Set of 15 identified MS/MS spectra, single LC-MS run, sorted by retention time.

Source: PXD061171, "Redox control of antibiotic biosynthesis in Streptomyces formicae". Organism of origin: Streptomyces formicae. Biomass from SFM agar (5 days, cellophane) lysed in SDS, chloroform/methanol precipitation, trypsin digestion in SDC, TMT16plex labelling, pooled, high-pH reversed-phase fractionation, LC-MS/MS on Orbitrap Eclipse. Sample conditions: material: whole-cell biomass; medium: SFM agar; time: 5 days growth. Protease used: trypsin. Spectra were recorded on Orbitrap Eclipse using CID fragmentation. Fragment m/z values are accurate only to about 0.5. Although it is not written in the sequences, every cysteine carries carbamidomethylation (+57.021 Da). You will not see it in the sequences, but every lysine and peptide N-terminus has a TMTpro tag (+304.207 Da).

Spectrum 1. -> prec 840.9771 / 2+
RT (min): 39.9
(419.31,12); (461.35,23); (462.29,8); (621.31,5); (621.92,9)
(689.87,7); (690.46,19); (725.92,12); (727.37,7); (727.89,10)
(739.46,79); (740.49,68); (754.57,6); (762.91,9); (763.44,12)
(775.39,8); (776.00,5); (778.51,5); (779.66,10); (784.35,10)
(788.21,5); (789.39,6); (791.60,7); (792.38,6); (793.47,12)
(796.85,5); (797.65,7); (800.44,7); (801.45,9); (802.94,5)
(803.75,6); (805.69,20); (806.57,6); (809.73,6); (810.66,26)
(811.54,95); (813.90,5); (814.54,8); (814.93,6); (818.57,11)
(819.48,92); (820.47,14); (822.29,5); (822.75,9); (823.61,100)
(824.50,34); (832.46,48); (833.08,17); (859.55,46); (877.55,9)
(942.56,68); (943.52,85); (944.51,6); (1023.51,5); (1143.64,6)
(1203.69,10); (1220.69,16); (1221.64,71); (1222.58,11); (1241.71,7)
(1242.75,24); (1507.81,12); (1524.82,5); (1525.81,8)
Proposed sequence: RPTPADTVVHAGR
Conf.: 90%
PTMs: only the fixed ones
Chemical formula: C66[13C]7H122N22[15N]2O21
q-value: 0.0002
Observed mass: 1679.940 Da
Matched peaks: 739.46 -> y7 | 942.56 -> b6 | 832.46 -> precursor-H2O^2 | 810.66 -> b5-NH3 | 461.35 -> b1 | 1220.69 -> y12 | 1203.69 -> y12-NH3 | 462.29 -> b1 isotope | 1241.71 -> b9

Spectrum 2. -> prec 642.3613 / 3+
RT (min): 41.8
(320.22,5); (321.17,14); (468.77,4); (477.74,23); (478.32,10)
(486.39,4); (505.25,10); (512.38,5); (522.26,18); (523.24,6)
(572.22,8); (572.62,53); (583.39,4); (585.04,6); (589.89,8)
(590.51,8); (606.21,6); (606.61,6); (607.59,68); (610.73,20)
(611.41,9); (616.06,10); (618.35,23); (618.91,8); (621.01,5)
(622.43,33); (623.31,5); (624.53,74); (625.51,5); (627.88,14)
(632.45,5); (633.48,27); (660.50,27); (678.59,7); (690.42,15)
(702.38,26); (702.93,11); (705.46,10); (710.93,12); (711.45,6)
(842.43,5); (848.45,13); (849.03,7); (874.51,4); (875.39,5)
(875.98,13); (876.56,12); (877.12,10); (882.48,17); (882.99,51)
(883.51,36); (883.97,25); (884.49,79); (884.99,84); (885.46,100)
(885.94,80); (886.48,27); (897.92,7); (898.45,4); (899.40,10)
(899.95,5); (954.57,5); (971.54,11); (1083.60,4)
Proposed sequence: AETVHEKPSYR
Conf.: 90%
PTMs: only the fixed ones
Chemical formula: C73[13C]14H139N19[15N]4O25
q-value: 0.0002
Observed mass: 1924.062 Da
Matched peaks: 660.50 -> y8^2 | 610.73 -> y7^2 | 522.26 -> y4 | 321.17 -> y2-NH3 | 875.98 -> b10^2 | 710.93 -> y9^2 | 971.54 -> b6 | 705.46 -> b4 | 505.25 -> b2 | 606.21 -> b3 | 523.24 -> y4 isotope | 954.57 -> y5 | 320.22 -> y2-H2O | 842.43 -> b5 | 1083.60 -> y6 | 486.39 -> b6^2

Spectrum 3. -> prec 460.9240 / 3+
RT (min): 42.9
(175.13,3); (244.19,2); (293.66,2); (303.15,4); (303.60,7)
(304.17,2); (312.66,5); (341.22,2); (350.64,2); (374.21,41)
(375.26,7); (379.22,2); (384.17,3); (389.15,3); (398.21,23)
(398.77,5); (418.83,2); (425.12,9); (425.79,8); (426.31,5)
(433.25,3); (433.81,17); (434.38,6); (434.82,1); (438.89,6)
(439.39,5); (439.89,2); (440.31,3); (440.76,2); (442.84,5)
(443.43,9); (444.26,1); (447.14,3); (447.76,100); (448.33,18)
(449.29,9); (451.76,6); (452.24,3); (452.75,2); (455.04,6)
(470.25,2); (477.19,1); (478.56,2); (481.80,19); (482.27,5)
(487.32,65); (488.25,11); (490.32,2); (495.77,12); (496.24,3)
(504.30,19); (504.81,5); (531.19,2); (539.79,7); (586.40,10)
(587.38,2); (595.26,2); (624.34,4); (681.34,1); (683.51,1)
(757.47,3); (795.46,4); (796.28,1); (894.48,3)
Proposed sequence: ATM(ox)GNVIAQR
Conf.: 99%
PTMs: oxidation on M3
Chemical formula: C51[13C]7H102N16[15N]2O18S
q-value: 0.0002
Observed mass: 1379.750 Da
Matched peaks: 447.76 -> b6^2 | 487.32 -> y4 | 374.21 -> y3 | 398.21 -> b5^2 | 504.30 -> b7^2 | 495.77 -> b7-H2O^2 or b7-NH3^2 | 488.25 -> y4 isotope | 586.40 -> y5 | 375.26 -> y3 isotope | 539.79 -> b8^2 | 303.15 -> y2 | 795.46 -> b5 | 624.34 -> b3 | 757.47 -> y7 | 894.48 -> b6 | 175.13 -> y1 | 587.38 -> y5 isotope | 470.25 -> y4-NH3 | 379.22 -> y7^2 | 796.28 -> b5 isotope

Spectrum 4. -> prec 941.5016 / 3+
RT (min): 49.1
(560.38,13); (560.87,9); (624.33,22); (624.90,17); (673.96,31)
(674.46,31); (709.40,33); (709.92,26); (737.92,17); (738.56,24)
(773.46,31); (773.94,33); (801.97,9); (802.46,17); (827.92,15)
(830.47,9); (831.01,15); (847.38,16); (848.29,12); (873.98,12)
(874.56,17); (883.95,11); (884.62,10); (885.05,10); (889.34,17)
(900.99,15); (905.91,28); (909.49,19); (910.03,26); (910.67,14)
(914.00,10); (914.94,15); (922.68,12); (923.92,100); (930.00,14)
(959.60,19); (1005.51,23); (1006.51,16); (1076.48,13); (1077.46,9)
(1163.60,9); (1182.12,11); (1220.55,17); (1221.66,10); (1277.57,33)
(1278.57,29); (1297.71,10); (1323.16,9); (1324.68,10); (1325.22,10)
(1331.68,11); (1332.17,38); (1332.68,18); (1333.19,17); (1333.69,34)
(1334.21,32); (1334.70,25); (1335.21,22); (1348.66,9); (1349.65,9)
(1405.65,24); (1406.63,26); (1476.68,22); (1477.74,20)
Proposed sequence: GKPVEQVAGAGGSAGTGAEESAGAR
Conf.: 99%
PTMs: only the fixed ones
Chemical formula: C105[13C]14H198N32[15N]4O42
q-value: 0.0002
Observed mass: 2821.483 Da
Matched peaks: 1277.57 -> y15 | 773.94 -> b10^2 | 709.40 -> b8^2 | 673.96 -> b7^2 | 1278.57 -> y15 isotope | 1405.65 -> y17 | 1005.51 -> y11 | 1476.68 -> y18 | 1477.74 -> y18 isotope | 909.49 -> b14^2 | 1220.55 -> y14 | 737.92 -> b9^2 | 847.38 -> y9 | 1006.51 -> y11 isotope | 560.38 -> b5^2 | 1076.48 -> y12 | 873.98 -> b13^2 | 1182.12 -> b20^2 | 1324.68 -> b24^2 | 1221.66 -> y14 isotope | 801.97 -> b11^2 | 1349.65 -> y16 isotope | 1348.66 -> y16 | 1163.60 -> y13 | 830.47 -> b12^2 or y9-NH3 | 1077.46 -> y12 isotope

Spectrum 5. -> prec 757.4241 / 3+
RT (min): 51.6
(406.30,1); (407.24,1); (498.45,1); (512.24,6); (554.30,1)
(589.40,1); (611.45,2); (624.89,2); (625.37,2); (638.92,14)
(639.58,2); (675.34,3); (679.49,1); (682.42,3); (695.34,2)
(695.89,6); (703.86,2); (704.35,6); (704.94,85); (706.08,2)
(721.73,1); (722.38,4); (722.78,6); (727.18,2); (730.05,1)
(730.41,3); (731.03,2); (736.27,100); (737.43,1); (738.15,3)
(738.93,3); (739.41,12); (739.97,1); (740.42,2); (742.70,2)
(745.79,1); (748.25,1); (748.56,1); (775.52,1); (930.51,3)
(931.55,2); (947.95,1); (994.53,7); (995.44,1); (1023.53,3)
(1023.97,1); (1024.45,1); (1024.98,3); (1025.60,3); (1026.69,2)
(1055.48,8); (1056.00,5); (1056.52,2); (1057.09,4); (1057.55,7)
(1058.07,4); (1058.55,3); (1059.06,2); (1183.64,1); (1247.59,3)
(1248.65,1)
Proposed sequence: ATNKPGVPAM(ox)AQAYAR
Conf.: 90%
PTMs: oxidation on M10
Chemical formula: C87[13C]14H166N24[15N]4O28S
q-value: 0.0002
Observed mass: 2269.250 Da
Matched peaks: 638.92 -> b7^2 | 994.53 -> y9 | 1247.59 -> y12 | 1023.53 -> b4 | 1248.65 -> y12 isotope | 995.44 -> y9 isotope

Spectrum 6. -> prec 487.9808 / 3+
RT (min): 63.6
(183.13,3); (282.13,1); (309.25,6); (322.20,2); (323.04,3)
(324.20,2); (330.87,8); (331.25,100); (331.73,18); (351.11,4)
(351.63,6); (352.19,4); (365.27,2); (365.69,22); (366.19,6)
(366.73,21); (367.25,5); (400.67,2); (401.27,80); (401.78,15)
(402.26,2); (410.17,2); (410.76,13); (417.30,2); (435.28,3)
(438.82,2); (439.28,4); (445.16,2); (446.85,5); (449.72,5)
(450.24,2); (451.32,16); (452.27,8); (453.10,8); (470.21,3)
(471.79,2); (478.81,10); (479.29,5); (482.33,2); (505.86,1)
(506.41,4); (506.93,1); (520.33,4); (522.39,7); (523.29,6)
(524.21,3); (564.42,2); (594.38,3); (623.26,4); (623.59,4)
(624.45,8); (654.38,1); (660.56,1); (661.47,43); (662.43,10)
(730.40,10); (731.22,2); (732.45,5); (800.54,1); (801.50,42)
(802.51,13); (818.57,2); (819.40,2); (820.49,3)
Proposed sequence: SQPLAPIK
Conf.: 99%
PTMs: only the fixed ones
Chemical formula: C55[13C]14H118N12[15N]4O17
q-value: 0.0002
Observed mass: 1460.921 Da
Matched peaks: 331.25 -> y3^2 | 401.27 -> b5^2 | 661.47 -> y3 | 801.50 -> b5 | 365.69 -> b4^2 | 451.32 -> y1 | 802.51 -> b5 isotope | 730.40 -> b4 | 662.43 -> y3 isotope | 732.45 -> y4 | 449.72 -> b6^2 | 520.33 -> b2 | 506.41 -> b7^2 | 564.42 -> y2 | 731.22 -> b4 isotope

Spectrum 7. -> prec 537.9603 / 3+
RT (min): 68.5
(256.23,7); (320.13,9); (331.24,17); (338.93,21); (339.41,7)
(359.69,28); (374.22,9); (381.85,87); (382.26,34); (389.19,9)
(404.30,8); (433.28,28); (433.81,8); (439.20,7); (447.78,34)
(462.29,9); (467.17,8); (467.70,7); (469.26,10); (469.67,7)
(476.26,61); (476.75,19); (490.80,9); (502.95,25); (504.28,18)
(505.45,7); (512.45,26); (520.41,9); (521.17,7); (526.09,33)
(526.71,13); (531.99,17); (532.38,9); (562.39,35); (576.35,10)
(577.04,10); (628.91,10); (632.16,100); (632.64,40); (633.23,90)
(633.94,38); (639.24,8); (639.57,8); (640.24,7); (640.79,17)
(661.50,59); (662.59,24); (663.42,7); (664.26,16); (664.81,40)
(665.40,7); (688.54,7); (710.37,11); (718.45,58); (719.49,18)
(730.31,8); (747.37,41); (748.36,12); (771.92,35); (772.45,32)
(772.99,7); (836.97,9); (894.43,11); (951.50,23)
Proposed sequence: VTGVGFDQDTLR
Conf.: 99%
PTMs: only the fixed ones
Chemical formula: C64[13C]7H115N17[15N]2O23
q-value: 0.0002
Observed mass: 1610.859 Da
Matched peaks: 632.16 -> y5 | 476.26 -> y8^2 | 661.50 -> b4 | 718.45 -> b5 | 747.37 -> y6 | 562.39 -> b3 | 447.78 -> y7^2 | 526.09 -> y9^2 | 433.28 -> b6^2 | 662.59 -> b4 isotope | 951.50 -> y8 | 504.28 -> y4 | 531.99 -> precursor-H2O^3 | 748.36 -> y6 isotope | 894.43 -> y7 | 710.37 -> b11-H2O^2 | 389.19 -> y3 | 374.22 -> y6^2 | 490.80 -> b7^2 | 730.31 -> y6-NH3 | 404.30 -> b1

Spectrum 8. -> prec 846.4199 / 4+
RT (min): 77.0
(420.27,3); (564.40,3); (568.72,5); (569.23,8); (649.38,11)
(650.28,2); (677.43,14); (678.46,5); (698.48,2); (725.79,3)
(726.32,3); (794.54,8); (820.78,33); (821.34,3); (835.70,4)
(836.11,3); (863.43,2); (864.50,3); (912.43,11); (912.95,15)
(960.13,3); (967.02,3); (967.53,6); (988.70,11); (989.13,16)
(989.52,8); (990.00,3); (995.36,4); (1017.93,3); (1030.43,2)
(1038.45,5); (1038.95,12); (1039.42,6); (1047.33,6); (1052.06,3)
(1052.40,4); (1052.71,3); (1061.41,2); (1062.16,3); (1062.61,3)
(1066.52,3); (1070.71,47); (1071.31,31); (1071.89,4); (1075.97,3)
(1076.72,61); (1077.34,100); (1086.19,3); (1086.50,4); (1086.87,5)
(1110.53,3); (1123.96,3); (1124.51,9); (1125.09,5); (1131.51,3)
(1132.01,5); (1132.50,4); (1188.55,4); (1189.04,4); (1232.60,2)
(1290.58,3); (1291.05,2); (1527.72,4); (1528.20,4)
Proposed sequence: DSGLWQLSVPYRPEQGESERDFTPER
Conf.: 90%
PTMs: only the fixed ones
Chemical formula: C142[13C]7H225N39[15N]2O49
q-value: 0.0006
Observed mass: 3381.650 Da
Matched peaks: 677.43 -> b4 | 1038.95 -> y17-NH3^2 | 912.43 -> b21^3 | 988.70 -> y25^3 | 649.38 -> y5 | 1124.51 -> b17^2 | 678.46 -> b4 isotope | 1086.50 -> b7-H2O | 564.40 -> b3 | 1290.58 -> b9 | 420.27 -> b1 | 967.02 -> b14^2 | 863.43 -> b5 | 650.28 -> y5 isotope

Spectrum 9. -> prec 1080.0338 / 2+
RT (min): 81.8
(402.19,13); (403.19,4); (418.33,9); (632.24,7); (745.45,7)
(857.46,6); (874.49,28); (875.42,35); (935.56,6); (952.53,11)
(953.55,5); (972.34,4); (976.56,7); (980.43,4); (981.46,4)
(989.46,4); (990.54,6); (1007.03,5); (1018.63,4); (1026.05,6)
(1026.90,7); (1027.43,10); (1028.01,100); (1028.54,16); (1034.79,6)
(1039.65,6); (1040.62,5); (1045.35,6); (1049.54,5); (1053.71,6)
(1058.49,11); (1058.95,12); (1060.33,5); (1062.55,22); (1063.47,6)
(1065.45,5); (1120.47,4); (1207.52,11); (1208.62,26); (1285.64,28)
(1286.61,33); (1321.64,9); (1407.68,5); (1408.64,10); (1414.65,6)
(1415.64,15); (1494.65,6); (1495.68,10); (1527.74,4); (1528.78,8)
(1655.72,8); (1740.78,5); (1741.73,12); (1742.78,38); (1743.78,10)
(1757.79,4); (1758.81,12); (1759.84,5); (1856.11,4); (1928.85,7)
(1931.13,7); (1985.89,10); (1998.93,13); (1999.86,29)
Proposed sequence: LSCSSLSMDEITEGIGR
Conf.: 99%
PTMs: only the fixed ones
Chemical formula: C82[13C]7H152N22[15N]2O33S2
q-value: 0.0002
Observed mass: 2158.053 Da
Matched peaks: 874.49 -> y8 | 1285.64 -> b9 | 402.19 -> y4 | 1741.73 -> y16 | 1207.52 -> y11 | 952.53 -> b6 | 418.33 -> b1 | 745.45 -> y7 | 632.24 -> y6 | 1039.65 -> b7 | 1414.65 -> b10 | 857.46 -> y8-NH3 | 1494.65 -> y14 | 1740.78 -> b13-NH3 | 953.55 -> b6 isotope | 1040.62 -> b7 isotope | 1407.68 -> y13 | 1757.79 -> b13 | 1527.74 -> b11 | 989.46 -> y9 | 1120.47 -> y10 | 403.19 -> y4 isotope

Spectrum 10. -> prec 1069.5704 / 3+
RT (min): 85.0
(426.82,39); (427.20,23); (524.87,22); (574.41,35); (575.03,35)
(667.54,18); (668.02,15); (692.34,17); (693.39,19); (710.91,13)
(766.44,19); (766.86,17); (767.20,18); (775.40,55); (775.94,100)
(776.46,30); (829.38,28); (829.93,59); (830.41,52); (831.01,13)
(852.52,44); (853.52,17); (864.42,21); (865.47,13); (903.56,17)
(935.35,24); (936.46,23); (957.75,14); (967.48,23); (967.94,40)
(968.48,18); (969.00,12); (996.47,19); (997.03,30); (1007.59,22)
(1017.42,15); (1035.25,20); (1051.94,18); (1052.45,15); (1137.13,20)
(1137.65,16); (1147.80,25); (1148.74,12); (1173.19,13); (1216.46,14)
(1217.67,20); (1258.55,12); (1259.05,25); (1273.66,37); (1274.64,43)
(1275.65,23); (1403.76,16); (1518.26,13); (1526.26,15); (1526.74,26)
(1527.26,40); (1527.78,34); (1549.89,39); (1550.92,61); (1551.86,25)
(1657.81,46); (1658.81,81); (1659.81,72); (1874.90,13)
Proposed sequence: KDPVVWSEPGTEGPIAAGDLAGFER
Conf.: 90%
PTMs: only the fixed ones
Chemical formula: C132[13C]14H226N32[15N]4O44
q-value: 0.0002
Observed mass: 3205.689 Da
Matched peaks: 775.94 -> b8^2 | 1657.81 -> y17 | 852.52 -> b2 | 967.94 -> b12^2 | 426.82 -> b2^2 | 1549.89 -> b8 | 1273.66 -> y13 | 574.41 -> b5^2 | 829.38 -> y17^2 | 1147.80 -> b5 | 935.35 -> y9 | 524.87 -> b4^2 | 864.42 -> y8 | 1137.13 -> b16^2 | 996.47 -> b13^2 | 667.54 -> b6^2 | 853.52 -> b2 isotope | 692.34 -> y6 | 1403.76 -> b7-NH3 | 710.91 -> b7^2 | 865.47 -> y8 isotope | 1258.55 -> b19^2 | 1148.74 -> b5 isotope

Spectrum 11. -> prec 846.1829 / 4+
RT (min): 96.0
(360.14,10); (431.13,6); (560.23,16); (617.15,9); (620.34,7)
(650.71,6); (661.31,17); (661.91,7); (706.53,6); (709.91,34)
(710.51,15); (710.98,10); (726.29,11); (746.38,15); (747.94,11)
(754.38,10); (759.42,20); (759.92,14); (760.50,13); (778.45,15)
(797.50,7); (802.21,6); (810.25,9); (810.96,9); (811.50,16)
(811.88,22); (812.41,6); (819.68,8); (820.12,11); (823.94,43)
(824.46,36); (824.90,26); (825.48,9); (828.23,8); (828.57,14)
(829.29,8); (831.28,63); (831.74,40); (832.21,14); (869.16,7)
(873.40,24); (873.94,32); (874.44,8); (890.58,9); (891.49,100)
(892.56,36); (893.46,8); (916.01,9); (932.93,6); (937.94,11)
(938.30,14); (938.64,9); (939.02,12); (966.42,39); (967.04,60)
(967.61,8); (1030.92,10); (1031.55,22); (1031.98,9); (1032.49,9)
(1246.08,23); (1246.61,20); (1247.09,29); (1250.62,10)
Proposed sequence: EWTGLPFDAEGEVEVPGALVPVHCELAR
Conf.: 90%
PTMs: only the fixed ones
Chemical formula: C146[13C]7H234N36[15N]2O46S
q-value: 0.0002
Observed mass: 3380.702 Da
Matched peaks: 891.49 -> b5 | 831.28 -> y23^3 | 823.94 -> y15^2 | 966.42 -> y18^2 | 892.56 -> b5 isotope | 709.91 -> y13^2 | 873.94 -> y16^2 | 1246.08 -> y23^2 | 759.42 -> y14^2 | 661.31 -> y12^2 or b9^2 | 778.45 -> b4 | 938.30 -> y17^2 | 1250.62 -> b8 | 1030.92 -> b16^2 or y19^2 | 620.34 -> b2 | 932.93 -> b14^2

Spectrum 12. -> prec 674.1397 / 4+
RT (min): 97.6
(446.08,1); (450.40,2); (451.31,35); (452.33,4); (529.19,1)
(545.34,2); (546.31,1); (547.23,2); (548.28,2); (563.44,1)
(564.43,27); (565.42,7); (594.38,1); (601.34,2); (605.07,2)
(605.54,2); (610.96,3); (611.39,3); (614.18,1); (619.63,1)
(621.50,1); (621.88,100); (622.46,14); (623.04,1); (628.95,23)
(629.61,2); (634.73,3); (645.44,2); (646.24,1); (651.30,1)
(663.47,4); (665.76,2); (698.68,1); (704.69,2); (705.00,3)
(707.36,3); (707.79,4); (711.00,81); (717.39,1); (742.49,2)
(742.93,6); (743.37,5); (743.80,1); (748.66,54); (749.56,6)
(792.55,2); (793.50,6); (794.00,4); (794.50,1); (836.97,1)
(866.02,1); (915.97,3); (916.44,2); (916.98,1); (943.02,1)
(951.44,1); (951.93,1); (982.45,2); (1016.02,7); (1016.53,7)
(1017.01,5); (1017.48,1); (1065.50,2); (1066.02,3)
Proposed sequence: ELVAHGFELLATSGTAEVLK
Conf.: 99%
PTMs: only the fixed ones
Chemical formula: C110[13C]14H203N25[15N]4O36
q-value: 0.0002
Observed mass: 2692.530 Da
Matched peaks: 451.31 -> y1 | 564.43 -> y2 | 565.42 -> y2 isotope | 793.50 -> b12^2 | 742.93 -> b11^2 | 663.47 -> y3 | 452.33 -> y1 isotope | 707.36 -> b10^2 | 915.97 -> b15^2 | 792.55 -> y4

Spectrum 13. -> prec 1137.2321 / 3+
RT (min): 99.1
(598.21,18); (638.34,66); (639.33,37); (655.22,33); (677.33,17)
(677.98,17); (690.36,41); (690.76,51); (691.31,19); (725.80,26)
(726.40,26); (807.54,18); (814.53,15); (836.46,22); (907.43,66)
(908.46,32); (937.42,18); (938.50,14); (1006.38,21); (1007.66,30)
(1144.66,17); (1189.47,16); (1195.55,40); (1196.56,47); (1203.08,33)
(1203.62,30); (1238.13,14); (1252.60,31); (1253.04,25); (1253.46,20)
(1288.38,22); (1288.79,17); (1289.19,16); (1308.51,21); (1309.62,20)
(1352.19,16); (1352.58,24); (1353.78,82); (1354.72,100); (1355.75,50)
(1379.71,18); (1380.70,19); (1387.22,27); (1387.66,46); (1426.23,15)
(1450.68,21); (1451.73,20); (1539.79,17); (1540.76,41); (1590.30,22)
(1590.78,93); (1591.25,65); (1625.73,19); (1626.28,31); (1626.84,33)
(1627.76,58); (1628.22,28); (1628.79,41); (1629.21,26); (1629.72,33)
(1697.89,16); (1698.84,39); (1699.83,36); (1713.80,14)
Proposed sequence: FGEPSDEEIAAYVASGEPLHVAGAFTLDGR
Conf.: 90%
PTMs: only the fixed ones
Chemical formula: C146[13C]7H230N36[15N]2O50
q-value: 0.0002
Observed mass: 3408.674 Da
Matched peaks: 1353.78 -> y13 | 638.34 -> b3 | 907.43 -> y9 | 690.36 -> y6-H2O or b10^2 | 1195.55 -> b8 | 1626.84 -> y16 | 1203.08 -> b20^2 | 908.46 -> y9 isotope | 1252.60 -> b21^2 | 836.46 -> y8 | 1450.68 -> b11 | 1308.51 -> b9 | 1451.73 -> b11 isotope | 1309.62 -> b9 isotope | 1380.70 -> b10 isotope | 807.54 -> b12^2 | 1379.71 -> b10 | 937.42 -> b6 | 677.33 -> y13^2 | 1539.79 -> y15 | 1697.89 -> y17

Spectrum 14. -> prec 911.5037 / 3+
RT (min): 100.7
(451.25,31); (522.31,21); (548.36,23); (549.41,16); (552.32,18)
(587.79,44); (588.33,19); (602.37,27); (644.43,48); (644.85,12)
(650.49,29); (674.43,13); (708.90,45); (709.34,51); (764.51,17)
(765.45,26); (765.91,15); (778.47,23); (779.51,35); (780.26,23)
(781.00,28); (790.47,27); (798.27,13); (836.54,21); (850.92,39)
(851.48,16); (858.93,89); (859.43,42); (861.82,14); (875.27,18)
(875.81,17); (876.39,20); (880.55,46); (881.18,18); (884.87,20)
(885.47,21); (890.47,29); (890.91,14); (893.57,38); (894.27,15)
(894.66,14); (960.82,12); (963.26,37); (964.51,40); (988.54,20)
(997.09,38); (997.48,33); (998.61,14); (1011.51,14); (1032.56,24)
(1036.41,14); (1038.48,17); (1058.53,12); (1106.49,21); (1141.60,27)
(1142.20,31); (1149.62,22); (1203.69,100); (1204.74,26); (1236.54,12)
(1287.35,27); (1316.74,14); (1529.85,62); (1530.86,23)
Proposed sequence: GQQWALDALELPAAWQQAK
Conf.: 99%
PTMs: only the fixed ones
Chemical formula: C113[13C]14H196N28[15N]4O34
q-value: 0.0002
Observed mass: 2731.489 Da
Matched peaks: 1203.69 -> y8 | 1529.85 -> b11 | 709.34 -> b10^2 | 644.43 -> b9^2 | 587.79 -> b8^2 | 964.51 -> y5 | 451.25 -> y1 | 650.49 -> y3 | 602.37 -> y8^2 | 1141.60 -> b18^2 | 765.45 -> b11^2 | 1204.74 -> y8 isotope | 778.47 -> y4 | 1530.86 -> b11 isotope | 885.47 -> b14^2 | 1106.49 -> y7 or b17^2 | 522.31 -> y2 | 988.54 -> b6 | 1316.74 -> y9 | 1058.53 -> y16^2

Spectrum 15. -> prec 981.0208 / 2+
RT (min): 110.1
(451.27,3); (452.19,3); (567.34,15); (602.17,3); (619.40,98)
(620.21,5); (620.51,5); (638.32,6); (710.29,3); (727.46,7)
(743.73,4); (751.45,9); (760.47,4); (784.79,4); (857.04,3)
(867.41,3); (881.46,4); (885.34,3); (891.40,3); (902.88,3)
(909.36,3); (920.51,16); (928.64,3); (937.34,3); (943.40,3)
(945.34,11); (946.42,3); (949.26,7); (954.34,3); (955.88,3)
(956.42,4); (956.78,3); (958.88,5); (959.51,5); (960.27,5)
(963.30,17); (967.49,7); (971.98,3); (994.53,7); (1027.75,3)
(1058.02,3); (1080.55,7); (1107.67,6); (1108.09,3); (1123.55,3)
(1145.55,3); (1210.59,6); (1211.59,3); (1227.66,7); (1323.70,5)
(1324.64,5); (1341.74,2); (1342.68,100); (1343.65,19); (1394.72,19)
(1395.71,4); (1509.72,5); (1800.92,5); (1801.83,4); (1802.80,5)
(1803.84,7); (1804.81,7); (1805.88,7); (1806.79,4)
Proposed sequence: FDALSELFDPVTFR
Conf.: 99%
PTMs: only the fixed ones
Chemical formula: C86[13C]7H138N18[15N]2O26
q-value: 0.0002
Observed mass: 1960.027 Da
Matched peaks: 1342.68 -> b9 | 619.40 -> y5 | 1343.65 -> b9 isotope | 1394.72 -> y12 | 567.34 -> b2 | 751.45 -> b4 | 1080.55 -> b7 | 1227.66 -> b8 | 994.53 -> y8 | 967.49 -> b6 | 638.32 -> b3 | 1210.59 -> y10 | 1509.72 -> y13 | 1323.70 -> y11 | 620.21 -> y5 isotope | 1395.71 -> y12 isotope | 881.46 -> y7 | 452.19 -> b1 | 1211.59 -> y10 isotope | 971.98 -> precursor-H2O^2 | 1123.55 -> y9